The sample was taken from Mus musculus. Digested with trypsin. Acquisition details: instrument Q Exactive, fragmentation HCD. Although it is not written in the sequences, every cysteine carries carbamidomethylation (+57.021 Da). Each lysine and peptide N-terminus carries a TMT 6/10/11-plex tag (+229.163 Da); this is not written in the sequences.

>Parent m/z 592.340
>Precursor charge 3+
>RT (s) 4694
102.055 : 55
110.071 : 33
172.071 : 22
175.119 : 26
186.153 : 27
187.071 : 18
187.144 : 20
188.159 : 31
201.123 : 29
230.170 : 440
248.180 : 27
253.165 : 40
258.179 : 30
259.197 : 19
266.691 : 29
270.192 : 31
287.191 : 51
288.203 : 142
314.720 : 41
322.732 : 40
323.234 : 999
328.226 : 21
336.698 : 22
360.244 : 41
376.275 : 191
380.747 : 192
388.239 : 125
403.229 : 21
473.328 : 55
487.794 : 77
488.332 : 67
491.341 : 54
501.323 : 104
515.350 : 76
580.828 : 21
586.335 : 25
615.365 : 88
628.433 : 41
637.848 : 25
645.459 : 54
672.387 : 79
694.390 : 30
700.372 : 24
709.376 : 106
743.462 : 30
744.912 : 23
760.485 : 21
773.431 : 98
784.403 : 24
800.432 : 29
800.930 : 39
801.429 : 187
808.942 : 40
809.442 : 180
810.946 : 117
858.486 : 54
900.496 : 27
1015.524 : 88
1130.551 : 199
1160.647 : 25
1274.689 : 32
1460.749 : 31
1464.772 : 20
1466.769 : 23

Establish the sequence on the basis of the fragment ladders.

Charge 3+ and m/z 592.340 put the neutral mass of the precursor at 1773.998 Da.

From a start of water plus a proton (19.018), the y ions read from the C-terminal end:
y1 376.275: +357.257 = K(+229.16)
y3 645.459: +269.184 = a mass that would fit L/I + R
y4 760.485: +115.026 = D
y? 1160.647: +400.162 = a gap that this step does not resolve
y? 1274.689: +114.042 = N
Step from the last y ion to MH+: 500.32 = a gap that this step does not resolve

b fragments, read from the N-terminus, starting with one proton (1.007):
b1 287.191: +286.184 = G with the terminal +229.16
b2 388.239: +101.048 = T
b3 501.323: +113.084 = L/I
b4 615.365: +114.042 = N
b5 672.387: +57.022 = G
b6 801.429: +129.042 = E
b7 900.496: +99.067 = V
b8 1015.524: +115.028 = D
b9 1130.551: +115.027 = D
Final b -> MH+ less water: 626.44 = a gap that this step does not resolve

That gives GTLNGEVDD{269.184}K; these steps do not settle the rest. L = Leu or Ile.

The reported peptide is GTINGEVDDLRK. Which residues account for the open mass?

- LR: calculated 269.185, observed 269.184
Whole peptide: calculated 1773.999 Da, measured 1773.998.

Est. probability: 0.99
Assigned peaks:
102.055 → imm. E
172.071 → int NG
187.071 → int GE
230.170 → cleaved tag
258.179 → y2-NH3^2
259.197 → a1
266.691 → y2^2
270.192 → int LR
287.191 → b1
314.720 → y3-NH3^2
323.234 → y3^2
360.244 → a2
376.275 → y1
380.747 → y4^2
388.239 → b2
473.328 → a3
487.794 → y6^2
501.323 → b3
515.350 → y2-NH3
580.828 → y8^2
586.335 → precursor-H2O^3
615.365 → b4
628.433 → y3-NH3
637.848 → y9^2
645.459 → y3
672.387 → b5
694.390 → y10^2
700.372 → b11^2
743.462 → y4-NH3
744.912 → y11^2
760.485 → y4
773.431 → a6
784.403 → b6-NH3
801.429 → b6
858.486 → y5-NH3
900.496 → b7
1015.524 → b8
1130.551 → b9
1160.647 → y8
1274.689 → y9